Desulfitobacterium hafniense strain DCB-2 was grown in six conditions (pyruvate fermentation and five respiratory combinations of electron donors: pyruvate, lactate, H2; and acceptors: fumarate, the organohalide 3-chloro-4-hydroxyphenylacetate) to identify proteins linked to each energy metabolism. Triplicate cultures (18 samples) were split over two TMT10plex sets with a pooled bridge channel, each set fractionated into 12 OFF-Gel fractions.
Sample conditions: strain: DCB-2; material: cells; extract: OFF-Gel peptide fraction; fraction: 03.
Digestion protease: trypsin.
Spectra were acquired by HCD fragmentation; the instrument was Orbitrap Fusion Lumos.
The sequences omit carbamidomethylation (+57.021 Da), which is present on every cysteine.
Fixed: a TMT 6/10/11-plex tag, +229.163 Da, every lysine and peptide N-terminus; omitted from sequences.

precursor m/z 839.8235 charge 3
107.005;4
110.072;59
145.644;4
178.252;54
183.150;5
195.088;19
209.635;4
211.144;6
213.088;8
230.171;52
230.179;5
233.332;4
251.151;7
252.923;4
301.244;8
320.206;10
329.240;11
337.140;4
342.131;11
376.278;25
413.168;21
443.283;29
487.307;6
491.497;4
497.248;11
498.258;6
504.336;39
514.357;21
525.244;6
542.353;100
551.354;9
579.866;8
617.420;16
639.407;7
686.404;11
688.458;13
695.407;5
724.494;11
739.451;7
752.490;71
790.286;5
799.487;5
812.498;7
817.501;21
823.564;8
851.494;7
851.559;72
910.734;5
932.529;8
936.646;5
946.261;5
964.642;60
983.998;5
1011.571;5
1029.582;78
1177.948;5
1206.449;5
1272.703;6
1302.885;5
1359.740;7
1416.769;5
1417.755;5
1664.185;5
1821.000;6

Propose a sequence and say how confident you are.
VNVPIVLHGSSGVPDEAIQK
Certainty: 99%

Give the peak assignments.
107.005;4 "?"
110.072;59 "Imm-H"
145.644;4 "?"
178.252;54 "?"
183.150;5 "internal PI-CO"
195.088;19 "internal HG"
209.635;4 "?"
211.144;6 "internal PI"
213.088;8 "internal PD"
230.171;52 "intact tag"
230.179;5 "?"
233.332;4 "?"
251.151;7 "internal LH"
252.923;4 "?"
301.244;8 "a1"
320.206;10 "?"
329.240;11 "b1"
337.140;4 "?"
342.131;11 "internal PDE"
376.278;25 "y1"
413.168;21 "internal PDEA"
443.283;29 "b2"
487.307;6 "y2-NH3"
491.497;4 "?"
497.248;11 "?"
498.258;6 "?"
504.336;39 "y2"
514.357;21 "a3"
525.244;6 "?"
542.353;100 "b3"
551.354;9 "b8++"
579.866;8 "b9++"
617.420;16 "y3"
639.407;7 "b4"
686.404;11 "b12-H2O++"
688.458;13 "y4"
695.407;5 "b12++"
724.494;11 "a5"
739.451;7 "?"
752.490;71 "b5"
790.286;5 "?"
799.487;5 "y5-H2O"
812.498;7 "?"
817.501;21 "y5"
823.564;8 "a6"
851.494;7 "?"
851.559;72 "b6"
910.734;5 "?"
932.529;8 "y6"
936.646;5 "a7"
946.261;5 "?"
964.642;60 "b7"
983.998;5 "?"
1011.571;5 "y7-H2O"
1029.582;78 "y7"
1177.948;5 "?"
1206.449;5 "?"
1272.703;6 "y10"
1302.885;5 "?"
1359.740;7 "y11"
1416.769;5 "y12"
1417.755;5 "?"
1664.185;5 "?"
1821.000;6 "?"